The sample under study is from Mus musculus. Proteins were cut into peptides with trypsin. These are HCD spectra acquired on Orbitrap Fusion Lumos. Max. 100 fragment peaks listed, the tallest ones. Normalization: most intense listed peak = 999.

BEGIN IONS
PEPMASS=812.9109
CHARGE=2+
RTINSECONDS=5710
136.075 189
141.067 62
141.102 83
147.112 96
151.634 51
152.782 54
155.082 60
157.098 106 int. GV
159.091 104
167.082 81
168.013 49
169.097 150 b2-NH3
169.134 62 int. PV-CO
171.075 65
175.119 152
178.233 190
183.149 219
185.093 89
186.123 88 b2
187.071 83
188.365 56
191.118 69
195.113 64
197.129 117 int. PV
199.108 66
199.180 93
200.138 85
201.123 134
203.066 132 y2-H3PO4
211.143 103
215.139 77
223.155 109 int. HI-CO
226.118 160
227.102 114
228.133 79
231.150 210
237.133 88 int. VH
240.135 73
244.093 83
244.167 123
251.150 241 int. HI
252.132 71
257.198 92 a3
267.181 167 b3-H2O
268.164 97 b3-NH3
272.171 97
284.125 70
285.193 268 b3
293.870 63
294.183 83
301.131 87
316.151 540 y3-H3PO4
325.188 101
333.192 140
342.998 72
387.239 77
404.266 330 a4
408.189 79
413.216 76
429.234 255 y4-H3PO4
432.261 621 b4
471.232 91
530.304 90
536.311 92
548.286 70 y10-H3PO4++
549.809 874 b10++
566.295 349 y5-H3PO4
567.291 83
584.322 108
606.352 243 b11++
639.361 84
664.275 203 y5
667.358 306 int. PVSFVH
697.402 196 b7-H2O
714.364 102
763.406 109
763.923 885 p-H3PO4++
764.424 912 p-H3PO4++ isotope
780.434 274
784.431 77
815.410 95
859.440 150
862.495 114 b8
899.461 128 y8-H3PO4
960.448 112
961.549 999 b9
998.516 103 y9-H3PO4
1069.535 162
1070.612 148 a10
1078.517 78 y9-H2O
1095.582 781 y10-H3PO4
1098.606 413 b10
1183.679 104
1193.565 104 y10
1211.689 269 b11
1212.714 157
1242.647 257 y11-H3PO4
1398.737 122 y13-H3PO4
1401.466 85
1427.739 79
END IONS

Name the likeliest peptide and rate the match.
KGVFPVSFVHILS[Phospho]D
Match probability: 99%